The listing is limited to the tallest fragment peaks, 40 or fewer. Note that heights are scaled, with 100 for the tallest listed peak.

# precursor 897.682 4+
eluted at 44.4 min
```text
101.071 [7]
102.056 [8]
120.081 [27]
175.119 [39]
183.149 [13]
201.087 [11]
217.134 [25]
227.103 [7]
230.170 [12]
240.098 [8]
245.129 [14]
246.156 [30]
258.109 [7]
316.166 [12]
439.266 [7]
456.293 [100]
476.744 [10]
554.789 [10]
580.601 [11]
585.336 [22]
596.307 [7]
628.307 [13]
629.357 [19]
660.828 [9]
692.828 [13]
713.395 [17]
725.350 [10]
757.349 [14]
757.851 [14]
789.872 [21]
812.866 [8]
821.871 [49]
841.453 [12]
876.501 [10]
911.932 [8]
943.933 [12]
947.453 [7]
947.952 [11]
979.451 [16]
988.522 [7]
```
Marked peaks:
101.071  imm Q
102.056  imm E
120.081  imm F
175.119  y1
201.087  int AE
217.134  int PF-CO
227.103  int EP
230.170  cleaved tag
240.098  int QE-H2O
245.129  int PF
246.156  y2
258.109  int QE
316.166  int PFA
439.266  y4-NH3
456.293  y4
476.744  b6^2
554.789  b8^2
580.601  b13^3
585.336  y5
628.307  b9^2
629.357  b3
692.828  b10^2
713.395  y6
757.349  b11^2
757.851  b11^2+i
812.866  b12-H2O^2
821.871  b12^2
841.453  y7
943.933  b14^2
979.451  b15^2
988.522  y8
Call: [TMT6plex]-QRDHGEVGM[Oxidation]EEEPFALGAEASNFQQEPIAR
Certainty: 99%
PTMs: a TMT 6/10/11-plex tag on the N-terminus and oxidation on M9; Formula: C150[13C]4H236N43[15N]O53S; Monoisotopic mass: 3586.6950 Da; Intensity explained: 85%; Bond coverage: 17 of 29; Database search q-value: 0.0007; From protein: Synaptopodin (Synpo, Q8CC35); Position in protein: 639-668; Species: Mus musculus; Precursor neutral mass: 3586.699 Da; Residues whose order the peaks leave open: Q1-D3, H4-E6, V7-G8, L16-N22, P27-I28

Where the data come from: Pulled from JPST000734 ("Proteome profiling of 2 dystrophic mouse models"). Biological source: Mus musculus. Sample conditions: strain: C57BL/6 background; material: tibialis anterior muscle; health: mixed: healthy and Duchenne muscular dystrophy models; time: 16 weeks of age; multiplexed genotypes: wild type, mdx, mdx52 (3 mice each); fraction: IEF fraction 35. Proteolytic enzyme: trypsin. Tandem mass spectra were obtained on Q Exactive by means of HCD fragmentation.